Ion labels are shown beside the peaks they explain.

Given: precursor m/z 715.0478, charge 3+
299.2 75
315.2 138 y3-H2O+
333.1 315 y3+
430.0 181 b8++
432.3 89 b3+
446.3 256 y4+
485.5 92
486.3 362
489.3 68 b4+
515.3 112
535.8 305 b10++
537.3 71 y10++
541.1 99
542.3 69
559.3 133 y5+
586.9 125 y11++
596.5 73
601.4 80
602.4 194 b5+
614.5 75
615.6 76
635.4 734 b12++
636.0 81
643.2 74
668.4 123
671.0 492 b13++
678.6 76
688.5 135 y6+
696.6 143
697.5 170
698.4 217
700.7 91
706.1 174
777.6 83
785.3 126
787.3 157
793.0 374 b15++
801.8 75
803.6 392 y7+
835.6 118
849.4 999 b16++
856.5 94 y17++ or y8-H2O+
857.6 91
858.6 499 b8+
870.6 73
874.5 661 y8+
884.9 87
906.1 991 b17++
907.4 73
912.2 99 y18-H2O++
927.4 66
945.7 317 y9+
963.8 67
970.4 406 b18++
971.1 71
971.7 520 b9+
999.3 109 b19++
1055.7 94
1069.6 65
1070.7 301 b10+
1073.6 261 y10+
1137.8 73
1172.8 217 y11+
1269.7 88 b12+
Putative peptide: [Delta:H(2)C(2)]-LYEGIGQAIVQAADEILEGK, 0.80 or other, 0.20

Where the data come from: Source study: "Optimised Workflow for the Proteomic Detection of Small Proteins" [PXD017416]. Sample species: Bacillus subtilis subsp. subtilis str. 168. Recorded for this sample: strain: 168 trp+; material: cells; extract: trypsin digest; method: LTQ Orbitrap Elite, CID. enzyme=trypsin. Fragmentation: CID. Fragment masses are of low resolution, good to about 0.5 m/z.